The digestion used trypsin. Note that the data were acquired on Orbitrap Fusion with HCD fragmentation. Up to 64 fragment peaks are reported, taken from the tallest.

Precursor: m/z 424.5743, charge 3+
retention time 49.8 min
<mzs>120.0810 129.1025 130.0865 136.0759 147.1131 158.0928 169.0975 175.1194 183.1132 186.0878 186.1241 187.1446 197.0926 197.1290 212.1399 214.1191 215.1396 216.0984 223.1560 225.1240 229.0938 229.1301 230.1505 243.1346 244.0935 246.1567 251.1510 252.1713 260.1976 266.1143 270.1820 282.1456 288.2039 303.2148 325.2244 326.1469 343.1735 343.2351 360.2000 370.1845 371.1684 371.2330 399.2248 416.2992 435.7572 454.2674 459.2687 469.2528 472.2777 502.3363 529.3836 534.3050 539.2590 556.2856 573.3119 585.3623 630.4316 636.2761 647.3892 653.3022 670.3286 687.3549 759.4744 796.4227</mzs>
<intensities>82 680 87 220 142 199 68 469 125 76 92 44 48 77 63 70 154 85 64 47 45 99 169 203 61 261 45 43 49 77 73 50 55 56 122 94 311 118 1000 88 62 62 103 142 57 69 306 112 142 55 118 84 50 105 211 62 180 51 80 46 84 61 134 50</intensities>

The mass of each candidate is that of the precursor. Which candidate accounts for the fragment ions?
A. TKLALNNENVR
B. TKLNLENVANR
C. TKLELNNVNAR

Choice C, TKLELNNVNAR. Match counts for b and y ions: 3 for A, 6 for B and 10 for C.

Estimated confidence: 0.99
Explained peaks: 175.12 (y1); 246.16 (y2); 360.20 (y3); 459.27 (y4); 573.31 (y5); 687.35 (y6); 230.15 (b2); 343.24 (b3); 472.28 (b4); 585.36 (b5); 158.09 (y1-NH3); 229.13 (y2-NH3); 343.17 (y3-NH3); 556.29 (y5-NH3); 670.33 (y6-NH3); 212.14 (b2-H2O); 325.22 (b3-H2O); 454.27 (b4-H2O); 796.42 (b7-NH3); 186.09 (internal NA); 186.12 (internal NV-CO); 214.12 (internal NV); 215.14 (internal LE-CO); 225.12 (internal LE-H2O); 229.09 (internal NN); 243.13 (internal LE); 371.23 (internal KLE)